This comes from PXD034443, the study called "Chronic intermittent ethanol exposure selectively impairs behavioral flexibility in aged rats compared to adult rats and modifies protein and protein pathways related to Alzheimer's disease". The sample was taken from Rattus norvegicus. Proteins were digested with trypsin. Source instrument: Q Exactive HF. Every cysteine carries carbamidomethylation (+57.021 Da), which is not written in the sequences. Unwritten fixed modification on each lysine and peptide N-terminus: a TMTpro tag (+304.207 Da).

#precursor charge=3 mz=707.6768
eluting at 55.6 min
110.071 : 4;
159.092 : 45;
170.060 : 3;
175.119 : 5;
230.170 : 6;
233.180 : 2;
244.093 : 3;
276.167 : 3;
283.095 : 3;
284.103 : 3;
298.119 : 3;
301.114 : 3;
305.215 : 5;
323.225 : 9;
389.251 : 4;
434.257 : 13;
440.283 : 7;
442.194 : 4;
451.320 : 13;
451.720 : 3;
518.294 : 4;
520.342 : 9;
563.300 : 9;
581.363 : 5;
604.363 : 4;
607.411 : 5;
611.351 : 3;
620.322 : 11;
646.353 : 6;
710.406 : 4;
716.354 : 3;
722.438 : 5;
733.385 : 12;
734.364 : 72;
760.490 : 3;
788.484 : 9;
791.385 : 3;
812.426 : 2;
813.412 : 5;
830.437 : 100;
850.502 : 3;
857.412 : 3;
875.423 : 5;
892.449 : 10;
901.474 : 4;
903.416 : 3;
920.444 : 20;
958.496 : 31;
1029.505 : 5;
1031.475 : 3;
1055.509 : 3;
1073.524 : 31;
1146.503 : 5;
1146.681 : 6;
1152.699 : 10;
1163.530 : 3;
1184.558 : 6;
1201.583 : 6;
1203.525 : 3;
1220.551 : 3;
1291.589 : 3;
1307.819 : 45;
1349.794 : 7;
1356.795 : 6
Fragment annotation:
y(1) +R 175.119
y(2) +T 276.167
y(3) +I 389.251
y(4) +E 518.294
y(5) +Q 646.353
y(6) +S 733.385
y(7) +P 830.437
y(8) +A 901.474
y(9) +G 958.496
y(10) +D 1073.524
y(11) +Q 1201.583
b(1) +E 434.257
b(2) +E 563.300
b(3) +G 620.322
b(4) +N 734.364
b(5) +W 920.444
b(7) +QD 1163.530
b(8) +G 1220.551
b(9) +A 1291.589
y(7)-H2O 812.426
y(7)-NH3 813.412
y(10)-H2O 1055.509
y(11)-NH3 1184.558
b(4)-H2O 716.354
b(5)-NH3 903.416
b(6)-NH3 1031.475
b(7)-NH3 1146.503
b(8)-NH3 1203.525
a(5) 892.449
int. QD 244.093
int. EGN 301.114
int. PSQE 442.194
Imm-W 159.092
intact tag 305.215
Putative peptide: EEGNWQDGAPSQEITR, probability 0.99
Modifications: only the fixed ones
Elemental formula: C83[13C]7H138N24[15N]2O33
Bonds covered: 15 of 15
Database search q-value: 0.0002
Organism: Rattus norvegicus
Neutral mass: 2120.009 Da
Residues whose order the peaks leave open: none
Likely also present: YLECSALQQDGVK, charge 3, m/z 707.05; its peaks: y(1) 451.320, b(2) 581.363, y(3) 607.411, b(3) 710.406, y(4) 722.438, y(5) 850.502